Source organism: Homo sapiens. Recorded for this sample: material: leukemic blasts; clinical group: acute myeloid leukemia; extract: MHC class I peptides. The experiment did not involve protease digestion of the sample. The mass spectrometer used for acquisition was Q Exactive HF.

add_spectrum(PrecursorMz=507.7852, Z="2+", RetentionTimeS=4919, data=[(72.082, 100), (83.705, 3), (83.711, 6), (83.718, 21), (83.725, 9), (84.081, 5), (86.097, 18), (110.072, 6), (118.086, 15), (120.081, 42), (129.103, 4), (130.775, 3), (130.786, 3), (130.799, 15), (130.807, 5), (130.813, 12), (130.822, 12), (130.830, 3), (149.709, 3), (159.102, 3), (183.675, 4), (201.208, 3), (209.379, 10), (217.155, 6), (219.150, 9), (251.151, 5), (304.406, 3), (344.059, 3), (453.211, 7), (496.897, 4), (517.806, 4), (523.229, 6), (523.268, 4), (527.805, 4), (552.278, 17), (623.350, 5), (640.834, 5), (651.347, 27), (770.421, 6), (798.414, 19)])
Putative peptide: IHSDVVFVV, probability 99%
Modifications: none
Molecular formula: C48H75N11O13
Calculated monoisotopic mass: 1013.5546 Da
Error: +1.2 ppm
Matched intensity: 62%
Backbone bonds with an ion: 6 of 8
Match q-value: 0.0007
Protein: Ankyrin repeat and BTB/POZ domain-containing protein 1 (ABTB1, Q969K4)
Residues: 113-121
Observed mass: 1013.556 Da
Order not fixed by the main ion series: I1-H2, S3-D4
Fragment assignments:
m/z 118.086: y1
m/z 217.155: y2
m/z 251.151: b2
m/z 453.211: b4
m/z 552.278: b5
m/z 651.347: b6
m/z 798.414: b7
m/z 623.350: a6
m/z 770.421: a7
m/z 72.082: imm. V
m/z 86.097: imm. L/I
m/z 110.072: imm. H
m/z 120.081: imm. F